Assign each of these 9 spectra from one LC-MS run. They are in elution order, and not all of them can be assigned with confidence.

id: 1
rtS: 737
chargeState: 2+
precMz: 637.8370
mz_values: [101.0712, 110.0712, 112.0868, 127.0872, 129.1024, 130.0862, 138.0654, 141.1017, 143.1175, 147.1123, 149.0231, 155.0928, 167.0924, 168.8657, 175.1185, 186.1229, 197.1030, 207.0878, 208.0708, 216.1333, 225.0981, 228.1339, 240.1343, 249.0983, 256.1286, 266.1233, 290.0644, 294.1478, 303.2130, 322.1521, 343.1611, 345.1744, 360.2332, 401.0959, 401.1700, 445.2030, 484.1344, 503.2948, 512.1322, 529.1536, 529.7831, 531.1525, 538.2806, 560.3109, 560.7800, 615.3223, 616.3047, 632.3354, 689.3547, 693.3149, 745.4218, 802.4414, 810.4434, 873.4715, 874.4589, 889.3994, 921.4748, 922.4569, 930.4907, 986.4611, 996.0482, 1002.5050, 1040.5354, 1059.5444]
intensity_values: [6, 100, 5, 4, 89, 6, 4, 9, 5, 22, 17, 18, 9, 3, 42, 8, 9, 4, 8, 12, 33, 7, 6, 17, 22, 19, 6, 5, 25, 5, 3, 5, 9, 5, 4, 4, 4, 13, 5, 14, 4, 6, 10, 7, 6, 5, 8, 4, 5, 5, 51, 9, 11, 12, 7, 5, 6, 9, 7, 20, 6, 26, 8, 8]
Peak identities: 175.12 y1+, 303.21 y2+, 503.29 y4+, 632.34 y5+, 745.42 y6+, 873.47 y7+, 1002.51 y8+, 256.13 b2-NH3+, 101.07 Imm-Q, 112.09 Imm-R-NH3
Suggested sequence: (cam)-SKEQLEAEKR
Est. probability: 0.70
Other possibilities: something else (0.30)

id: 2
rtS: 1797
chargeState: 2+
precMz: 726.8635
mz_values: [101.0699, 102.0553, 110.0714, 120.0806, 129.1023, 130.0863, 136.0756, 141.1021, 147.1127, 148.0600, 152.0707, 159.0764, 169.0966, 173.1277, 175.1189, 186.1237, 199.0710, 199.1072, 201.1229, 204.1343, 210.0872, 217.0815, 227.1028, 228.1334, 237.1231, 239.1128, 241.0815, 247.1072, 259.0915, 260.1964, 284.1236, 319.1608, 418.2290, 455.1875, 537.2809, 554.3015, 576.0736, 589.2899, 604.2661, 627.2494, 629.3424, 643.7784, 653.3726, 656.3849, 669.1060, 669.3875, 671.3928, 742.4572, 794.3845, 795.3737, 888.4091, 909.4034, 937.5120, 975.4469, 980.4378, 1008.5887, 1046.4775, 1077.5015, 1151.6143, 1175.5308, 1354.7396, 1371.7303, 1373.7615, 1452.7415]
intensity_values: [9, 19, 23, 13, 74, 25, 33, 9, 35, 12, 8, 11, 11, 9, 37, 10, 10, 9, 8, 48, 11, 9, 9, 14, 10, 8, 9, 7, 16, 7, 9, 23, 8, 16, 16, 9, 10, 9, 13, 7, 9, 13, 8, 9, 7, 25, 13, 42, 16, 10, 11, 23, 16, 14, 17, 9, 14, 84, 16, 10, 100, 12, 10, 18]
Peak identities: 147.11 y1+, 204.13 y2+, 319.16 y3+, 418.23 y4+, 589.29 y6+, 129.10 y1-H2O+, 130.09 y1-NH3+, 186.12 y2-H2O+, 554.30 b5-H3PO4+, 653.37 b6-H3PO4+, 937.51 b9-H3PO4+, 1151.61 b11-H3PO4+, 102.06 Imm-E
Suggested sequence: KRAS(ph)EVLGNVDGK
Est. probability: 0.75
Other possibilities: something else (0.25)

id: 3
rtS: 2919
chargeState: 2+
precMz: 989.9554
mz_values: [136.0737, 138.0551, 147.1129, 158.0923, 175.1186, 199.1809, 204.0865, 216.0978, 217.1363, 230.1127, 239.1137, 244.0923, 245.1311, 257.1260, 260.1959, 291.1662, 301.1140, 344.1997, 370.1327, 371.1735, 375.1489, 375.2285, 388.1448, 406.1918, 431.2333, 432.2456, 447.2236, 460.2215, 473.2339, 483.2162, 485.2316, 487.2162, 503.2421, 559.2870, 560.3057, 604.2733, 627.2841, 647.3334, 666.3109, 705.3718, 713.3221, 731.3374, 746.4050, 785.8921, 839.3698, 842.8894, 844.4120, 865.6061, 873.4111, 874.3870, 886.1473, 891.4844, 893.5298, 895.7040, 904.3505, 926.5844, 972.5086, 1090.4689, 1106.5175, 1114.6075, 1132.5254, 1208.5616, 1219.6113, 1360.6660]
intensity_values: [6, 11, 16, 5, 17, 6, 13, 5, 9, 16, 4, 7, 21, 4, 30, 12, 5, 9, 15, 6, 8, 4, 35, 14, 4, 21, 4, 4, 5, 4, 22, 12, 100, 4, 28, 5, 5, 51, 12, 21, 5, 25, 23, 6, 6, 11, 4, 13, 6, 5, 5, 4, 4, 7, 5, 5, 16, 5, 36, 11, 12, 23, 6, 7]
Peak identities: 147.11 y1+, 291.17 y3+, 406.19 y4+, 503.24 y5+, 666.31 y6+, 1106.52 y11+, 1219.61 y12+, 230.11 b2+, 873.41 b8+, 485.23 y5-H2O+, 604.27 int(PGNTAY), 136.07 Imm-Y
Suggested sequence: TQQSNSNLPGNTAYPN(deam)GSK
Est. probability: 0.90
Other possibilities: -

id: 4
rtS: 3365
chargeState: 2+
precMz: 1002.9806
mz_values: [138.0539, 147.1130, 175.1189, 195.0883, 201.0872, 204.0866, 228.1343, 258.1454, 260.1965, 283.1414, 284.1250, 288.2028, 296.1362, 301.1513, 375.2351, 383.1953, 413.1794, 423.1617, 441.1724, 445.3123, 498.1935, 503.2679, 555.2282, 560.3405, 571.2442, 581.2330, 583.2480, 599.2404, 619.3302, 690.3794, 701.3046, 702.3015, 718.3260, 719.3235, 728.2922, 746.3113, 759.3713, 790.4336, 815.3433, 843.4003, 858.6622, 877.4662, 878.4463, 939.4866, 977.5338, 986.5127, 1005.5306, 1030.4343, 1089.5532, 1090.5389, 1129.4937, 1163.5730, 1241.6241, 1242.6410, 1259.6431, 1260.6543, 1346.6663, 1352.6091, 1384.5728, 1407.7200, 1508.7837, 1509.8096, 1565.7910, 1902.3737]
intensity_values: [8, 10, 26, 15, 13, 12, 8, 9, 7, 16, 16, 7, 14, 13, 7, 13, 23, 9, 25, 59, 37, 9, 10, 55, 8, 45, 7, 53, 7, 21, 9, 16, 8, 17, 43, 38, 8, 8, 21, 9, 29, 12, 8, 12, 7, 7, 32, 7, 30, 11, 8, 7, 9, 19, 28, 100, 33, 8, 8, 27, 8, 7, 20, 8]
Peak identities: 147.11 y1+, 260.20 y2+, 445.31 y4+, 560.34 y5+, 790.43 y7+, 877.47 y8+, 1259.64 y12+, 441.17 b4+, 498.19 b5+, 599.24 b6+, 746.31 b7+, 1241.62 y12-H2O+, 423.16 b4-H2O+, 581.23 b6-H2O+, 728.29 b7-H2O+, 413.18 a4+, 571.24 a6+, 284.13 int(PGE), 296.14 int(THG), 301.15 int(N(deam)GK), 383.20 int(PGEV)
Suggested sequence: DSTHGTFPGEVSTEN(deam)GKLK
Est. probability: 0.98
Other possibilities: -

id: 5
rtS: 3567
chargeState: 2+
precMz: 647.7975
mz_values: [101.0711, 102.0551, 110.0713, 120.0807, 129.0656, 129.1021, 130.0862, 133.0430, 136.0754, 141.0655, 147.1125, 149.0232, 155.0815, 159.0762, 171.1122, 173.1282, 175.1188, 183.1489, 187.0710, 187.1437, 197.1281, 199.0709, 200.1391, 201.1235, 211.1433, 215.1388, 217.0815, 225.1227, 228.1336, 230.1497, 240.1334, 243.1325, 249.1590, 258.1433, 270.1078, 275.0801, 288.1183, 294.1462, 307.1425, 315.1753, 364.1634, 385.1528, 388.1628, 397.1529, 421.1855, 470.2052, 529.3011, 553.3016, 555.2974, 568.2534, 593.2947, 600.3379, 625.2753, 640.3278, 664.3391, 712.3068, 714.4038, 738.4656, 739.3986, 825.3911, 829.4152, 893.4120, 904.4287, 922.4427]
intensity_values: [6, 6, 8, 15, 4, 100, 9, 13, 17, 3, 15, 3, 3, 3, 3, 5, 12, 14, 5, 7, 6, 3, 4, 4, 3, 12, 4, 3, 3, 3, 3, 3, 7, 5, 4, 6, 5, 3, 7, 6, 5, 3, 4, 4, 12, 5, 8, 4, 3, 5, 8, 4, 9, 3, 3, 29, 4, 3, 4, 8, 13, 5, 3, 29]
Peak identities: 147.11 y1+, 307.14 y2+, 364.16 y3+, 421.19 y4+, 568.25 y5+, 625.28 y6+, 712.31 y7+, 825.39 y8+, 922.44 y9+, 470.21 b4+, 129.10 y1-H2O+, 130.09 y1-NH3+, 904.43 y9-H2O+, 240.13 int(ISG-H2O), 258.14 int(ISG), 275.08 int(GGC(cam)), 120.08 Imm-F, 133.04 Imm-C(cam)
Suggested sequence: C(pyrocam)TKPISGFGGC(cam)K
Est. probability: 0.70
Other possibilities: something else (0.30)

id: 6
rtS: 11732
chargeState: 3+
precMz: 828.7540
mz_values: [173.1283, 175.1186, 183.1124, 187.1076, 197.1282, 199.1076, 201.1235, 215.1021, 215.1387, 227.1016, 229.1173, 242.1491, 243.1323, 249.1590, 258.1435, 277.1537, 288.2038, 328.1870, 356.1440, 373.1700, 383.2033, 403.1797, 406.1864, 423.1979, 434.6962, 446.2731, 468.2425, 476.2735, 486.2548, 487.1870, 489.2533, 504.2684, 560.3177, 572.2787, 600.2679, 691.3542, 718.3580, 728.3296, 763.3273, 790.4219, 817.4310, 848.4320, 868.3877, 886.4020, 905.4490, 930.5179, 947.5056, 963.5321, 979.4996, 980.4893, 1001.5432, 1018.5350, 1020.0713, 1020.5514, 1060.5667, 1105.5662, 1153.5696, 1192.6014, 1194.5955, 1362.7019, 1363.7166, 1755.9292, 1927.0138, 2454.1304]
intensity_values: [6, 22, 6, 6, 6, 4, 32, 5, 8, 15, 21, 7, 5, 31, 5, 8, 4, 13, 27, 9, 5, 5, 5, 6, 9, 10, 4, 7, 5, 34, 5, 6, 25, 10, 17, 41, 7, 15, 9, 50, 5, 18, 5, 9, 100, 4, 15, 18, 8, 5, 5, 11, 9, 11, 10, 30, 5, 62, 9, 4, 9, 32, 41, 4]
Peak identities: 175.12 y1+, 446.27 y4+, 560.32 y5+, 691.35 y6+, 790.42 y7+, 905.45 y8+, 1018.54 y9+, 1105.57 y10+, 1192.60 y11+, 1362.70 y13+, 277.15 b2+, 249.16 a2+, 173.13 int(IS-CO), 183.11 int(IS-H2O), 187.11 int(DV-CO), 199.11 int(PE-CO), 201.12 int(IS), 215.10 int(DV), 227.10 int(PE), 229.12 int(ID), 242.15 int(IQ), 258.14 int(GIS), 328.19 int(IDV), 356.14 int(PEE), 403.18 int(SSID), 1363.72 y13+ iso1
Suggested sequence: IYPEEM(ox)IQTGISSIDVMNSIAR as its M+1 isotope
Est. probability: 0.70
Other possibilities: IYP(ox)EEMIQTGISSIDVMNSIAR as its M+1 isotope (0.15)
Localization is not certain.

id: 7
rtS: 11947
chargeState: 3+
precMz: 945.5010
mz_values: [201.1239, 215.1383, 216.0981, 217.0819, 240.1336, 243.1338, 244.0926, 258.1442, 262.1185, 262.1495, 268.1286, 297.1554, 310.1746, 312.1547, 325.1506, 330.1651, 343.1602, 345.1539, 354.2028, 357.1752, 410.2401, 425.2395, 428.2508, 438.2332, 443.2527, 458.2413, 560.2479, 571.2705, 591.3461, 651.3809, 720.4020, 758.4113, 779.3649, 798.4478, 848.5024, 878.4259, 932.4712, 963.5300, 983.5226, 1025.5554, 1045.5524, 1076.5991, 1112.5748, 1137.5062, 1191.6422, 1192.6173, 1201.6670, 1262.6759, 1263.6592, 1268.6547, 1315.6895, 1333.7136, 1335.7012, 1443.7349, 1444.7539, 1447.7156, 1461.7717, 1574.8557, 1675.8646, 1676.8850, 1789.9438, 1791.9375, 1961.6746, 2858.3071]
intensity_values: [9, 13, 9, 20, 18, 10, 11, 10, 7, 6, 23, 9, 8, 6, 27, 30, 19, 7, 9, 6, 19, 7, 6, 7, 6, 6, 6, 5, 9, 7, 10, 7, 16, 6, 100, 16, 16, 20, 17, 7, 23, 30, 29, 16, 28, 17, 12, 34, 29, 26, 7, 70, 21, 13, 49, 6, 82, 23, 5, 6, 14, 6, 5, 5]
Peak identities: no ion series assigned
Suggested sequence: none found

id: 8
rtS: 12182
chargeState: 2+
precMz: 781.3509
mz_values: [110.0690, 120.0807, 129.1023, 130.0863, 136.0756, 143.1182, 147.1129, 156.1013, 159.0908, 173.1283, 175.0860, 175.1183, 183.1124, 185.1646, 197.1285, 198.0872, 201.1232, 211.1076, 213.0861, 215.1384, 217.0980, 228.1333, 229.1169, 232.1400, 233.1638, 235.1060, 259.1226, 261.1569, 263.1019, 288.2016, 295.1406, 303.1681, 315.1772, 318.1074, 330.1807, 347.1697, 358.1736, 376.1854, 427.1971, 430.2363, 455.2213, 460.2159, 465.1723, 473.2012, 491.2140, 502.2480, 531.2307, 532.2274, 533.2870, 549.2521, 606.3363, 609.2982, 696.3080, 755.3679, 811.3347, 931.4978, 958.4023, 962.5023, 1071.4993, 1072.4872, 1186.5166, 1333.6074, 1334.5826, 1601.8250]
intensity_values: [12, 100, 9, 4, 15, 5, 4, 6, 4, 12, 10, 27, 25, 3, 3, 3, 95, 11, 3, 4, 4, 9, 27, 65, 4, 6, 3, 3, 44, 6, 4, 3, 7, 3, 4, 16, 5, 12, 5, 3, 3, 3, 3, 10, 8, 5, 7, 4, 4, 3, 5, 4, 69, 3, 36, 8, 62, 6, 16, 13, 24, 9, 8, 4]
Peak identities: 175.12 y1+, 232.14 y2+, 347.17 y3+, 696.31 y5+, 811.33 y6+, 958.40 y7+, 1071.50 y8+, 1186.52 y9+, 229.12 b2+, 376.19 b3+, 491.21 b4+, 531.23 y4-H2O+, 211.11 b2-H2O+, 358.17 b3-H2O+, 473.20 b4-H2O+, 201.12 a2+, 233.16 int(LF-CO), 235.11 int(FD-CO), 261.16 int(LF), 263.10 int(FD), 318.11 int(W(ox)D), 465.17 int(DFW(ox)), 120.08 Imm-F, 159.09 Imm-W
Suggested sequence: EVFDLFDFW(ox)DGR
Est. probability: 0.75
Other possibilities: something else (0.25)

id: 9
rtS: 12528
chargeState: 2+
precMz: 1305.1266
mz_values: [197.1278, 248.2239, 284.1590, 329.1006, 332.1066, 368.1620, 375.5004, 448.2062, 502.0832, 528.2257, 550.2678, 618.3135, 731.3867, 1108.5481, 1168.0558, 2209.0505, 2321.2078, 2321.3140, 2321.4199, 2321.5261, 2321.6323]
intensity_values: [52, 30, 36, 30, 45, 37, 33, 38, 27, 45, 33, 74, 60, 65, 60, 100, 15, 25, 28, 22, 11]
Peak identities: 448.21 y4+, 618.31 y6+, 731.39 y7+, 1108.55 y10+, 197.13 b2+, 284.16 b3+, 528.23 b5+, 332.11 int(SED)
Suggested sequence: PVSEDPSSVFDEVIFTELGLDDAK
Est. probability: 0.90
Other possibilities: -

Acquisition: In terms of species, the sample is from Schistosoma mansoni. Experimental condition: material: male posterior third (back end); time: adult, 45 days after mouse infection; sex: male. Proteins were cut into peptides with trypsin.